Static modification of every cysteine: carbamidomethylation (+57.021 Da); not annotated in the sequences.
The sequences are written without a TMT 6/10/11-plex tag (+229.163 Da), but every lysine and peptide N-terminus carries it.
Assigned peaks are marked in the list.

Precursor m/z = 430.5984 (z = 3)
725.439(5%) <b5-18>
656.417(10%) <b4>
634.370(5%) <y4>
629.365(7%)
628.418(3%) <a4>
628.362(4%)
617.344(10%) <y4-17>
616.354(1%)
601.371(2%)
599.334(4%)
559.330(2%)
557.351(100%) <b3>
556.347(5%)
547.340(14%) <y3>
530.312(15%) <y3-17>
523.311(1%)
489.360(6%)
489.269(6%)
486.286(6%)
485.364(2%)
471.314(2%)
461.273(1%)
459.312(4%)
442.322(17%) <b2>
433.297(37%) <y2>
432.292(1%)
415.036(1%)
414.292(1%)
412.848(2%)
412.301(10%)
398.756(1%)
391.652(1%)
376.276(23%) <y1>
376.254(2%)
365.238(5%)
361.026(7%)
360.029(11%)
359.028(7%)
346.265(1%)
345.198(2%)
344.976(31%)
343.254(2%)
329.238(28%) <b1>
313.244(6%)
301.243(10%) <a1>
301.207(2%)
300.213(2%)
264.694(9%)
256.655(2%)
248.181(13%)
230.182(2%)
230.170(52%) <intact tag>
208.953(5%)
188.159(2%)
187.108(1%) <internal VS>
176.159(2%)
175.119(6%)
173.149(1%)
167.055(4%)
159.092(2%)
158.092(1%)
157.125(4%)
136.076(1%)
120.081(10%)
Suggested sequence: VIDVSNGK
Est. probability: 99%
Mods: only the fixed ones
Elemental formula: C51[13C]8H102N12[15N]2O17
Monoisotopic mass: 1288.7756 Da
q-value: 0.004
Source protein: Quinone oxidoreductase-like protein 1 (CRYZL1, O95825)
Location: 195-202
Organism: Homo sapiens
Order not shown by the fragments: none

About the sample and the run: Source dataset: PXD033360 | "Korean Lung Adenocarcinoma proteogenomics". The sample material stems from Homo sapiens. Recorded for this sample: material: lung tissue; clinical group: never-smoker lung adenocarcinoma without EGFR or ALK alteration; extract: tryptic peptides, high-pH reversed-phase fraction, global proteome; fraction: 7. The digestion used trypsin. Spectra were recorded on Q Exactive using HCD fragmentation.